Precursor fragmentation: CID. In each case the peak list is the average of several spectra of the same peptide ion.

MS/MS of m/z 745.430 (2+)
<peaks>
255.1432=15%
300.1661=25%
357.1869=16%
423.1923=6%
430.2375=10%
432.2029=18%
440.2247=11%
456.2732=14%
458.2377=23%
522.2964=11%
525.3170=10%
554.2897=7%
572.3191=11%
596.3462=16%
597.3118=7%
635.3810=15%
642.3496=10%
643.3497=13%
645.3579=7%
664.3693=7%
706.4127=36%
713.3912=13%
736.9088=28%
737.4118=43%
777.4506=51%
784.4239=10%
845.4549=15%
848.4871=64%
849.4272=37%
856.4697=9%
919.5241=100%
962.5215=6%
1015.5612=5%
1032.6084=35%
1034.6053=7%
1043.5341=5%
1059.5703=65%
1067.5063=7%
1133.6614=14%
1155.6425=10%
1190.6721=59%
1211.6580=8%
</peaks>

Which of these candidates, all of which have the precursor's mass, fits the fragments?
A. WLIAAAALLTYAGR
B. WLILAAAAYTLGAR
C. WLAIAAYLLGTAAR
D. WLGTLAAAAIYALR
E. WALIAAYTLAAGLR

The answer is D, WLGTLAAAAIYALR. Matched ions (b and y): 2 for A, 2 for B, 3 for C, 15 for D and 0 for E.

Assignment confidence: high
Peaks accounted for:
* 919.52 = y9
* 848.49 = y8
* 1190.67 = y12
* 777.45 = y7
* 737.41 = prec-NH3^2+i
* 706.41 = y6
* 1032.61 = y10
* 736.91 = prec-NH3^2
* 300.17 = b2
* 458.24 = b4
* 357.19 = b3
* 635.38 = y5
* 1133.66 = y11
* 713.39 = b7
* 522.30 = y4
* 440.22 = b4-H2O
* 642.35 = b6
* 784.42 = b8
* 430.24 = a4